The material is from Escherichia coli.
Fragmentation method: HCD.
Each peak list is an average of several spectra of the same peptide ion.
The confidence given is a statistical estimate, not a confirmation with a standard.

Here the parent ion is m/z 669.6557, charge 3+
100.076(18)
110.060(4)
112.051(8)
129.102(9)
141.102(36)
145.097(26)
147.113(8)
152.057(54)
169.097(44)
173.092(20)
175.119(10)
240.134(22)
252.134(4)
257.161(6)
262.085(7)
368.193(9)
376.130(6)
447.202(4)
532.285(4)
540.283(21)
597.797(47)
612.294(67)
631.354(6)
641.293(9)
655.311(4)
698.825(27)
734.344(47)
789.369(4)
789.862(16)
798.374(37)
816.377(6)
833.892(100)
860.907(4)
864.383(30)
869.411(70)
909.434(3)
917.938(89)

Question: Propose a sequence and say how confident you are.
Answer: ATPAAQASDDRYEVTQQR
Certainty: 99%

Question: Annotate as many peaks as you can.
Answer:
- y1+, 175.12
- y4+, 532.29
- y5+, 631.35
- y9++, 597.80
- y10++, 655.31
- y11++, 698.83
- y12++, 734.34
- y13++, 798.37
- y14++, 833.89
- y15++, 869.41
- y16++, 917.94
- y16+++, 612.29
- b2+, 173.09
- b6+, 540.28
- y13-H2O++, 789.37
- y13-NH3++, 789.86
- b3-H2O+, 252.13
- a2+, 145.10
- int(PA-CO), 141.10
- int(PA), 169.10
- int(PAA), 240.13
- int(PAAQ), 368.19